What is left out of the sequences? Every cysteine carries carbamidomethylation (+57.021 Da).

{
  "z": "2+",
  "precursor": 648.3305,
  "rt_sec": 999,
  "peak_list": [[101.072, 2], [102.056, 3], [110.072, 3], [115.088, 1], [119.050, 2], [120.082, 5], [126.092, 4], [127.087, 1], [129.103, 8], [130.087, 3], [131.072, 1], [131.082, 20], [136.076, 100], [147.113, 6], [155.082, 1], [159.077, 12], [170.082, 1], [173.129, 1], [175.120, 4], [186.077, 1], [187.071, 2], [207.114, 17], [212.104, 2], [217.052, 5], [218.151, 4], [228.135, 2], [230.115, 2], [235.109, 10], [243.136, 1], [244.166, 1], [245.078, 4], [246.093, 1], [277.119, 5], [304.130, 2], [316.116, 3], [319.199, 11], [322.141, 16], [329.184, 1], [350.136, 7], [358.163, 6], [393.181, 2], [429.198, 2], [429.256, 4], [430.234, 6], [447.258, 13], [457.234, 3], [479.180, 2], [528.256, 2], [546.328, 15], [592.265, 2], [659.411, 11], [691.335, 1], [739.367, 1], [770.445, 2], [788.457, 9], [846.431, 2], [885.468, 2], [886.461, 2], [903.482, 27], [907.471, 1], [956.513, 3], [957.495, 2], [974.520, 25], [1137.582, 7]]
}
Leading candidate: SAYADELVQTAK
Estimated confidence: 99%
PTMs: none
Calculated monoisotopic mass: 1294.6405 Da
Intensity explained: 88%
Cleavages seen: 10 of 11
Precursor neutral mass: 1294.646 Da
Identified fragments:
* 101.072 = immonium Q
* 102.056 = immonium E
* 129.103 = y1-H2O
* 130.087 = y1-NH3
* 131.082 = a2
* 136.076 = immonium Y
* 147.113 = y1
* 159.077 = b2
* 187.071 = internal-AD
* 207.114 = internal-AY-CO
* 212.104 = internal-QT-H2O
* 218.151 = y2
* 228.135 = internal-VQ
* 230.115 = internal-QT
* 235.109 = internal-AY
* 243.136 = internal-EL
* 245.078 = internal-DE
* 304.130 = b3-H2O
* 316.116 = internal-ADE
* 319.199 = y3
* 322.141 = b3
* 329.184 = internal-VQT
* 350.136 = internal-YAD
* 358.163 = internal-DEL
* 393.181 = b4
* 429.198 = internal-ADEL
* 430.234 = y4-NH3
* 447.258 = y4
* 457.234 = internal-DELV
* 479.180 = internal-YADE
* 546.328 = y5
* 659.411 = y6
* 770.445 = y7-H2O
* 788.457 = y7
* 885.468 = y8-H2O
* 886.461 = y8-NH3
* 903.482 = y8
* 956.513 = y9-H2O
* 957.495 = y9-NH3
* 974.520 = y9
* 1137.582 = y10

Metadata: The sample was obtained from Zea mays. Conditions of this sample: strain: Qingnong-11; material: young leaves; time: four-leaf stage; setting: greenhouse, 25 °C; extract: anti-malonyllysine antibody enrichment of tryptic peptides. The digest was prepared with trypsin. The mass spectrometer used was Q Exactive Plus, with HCD as the fragmentation method.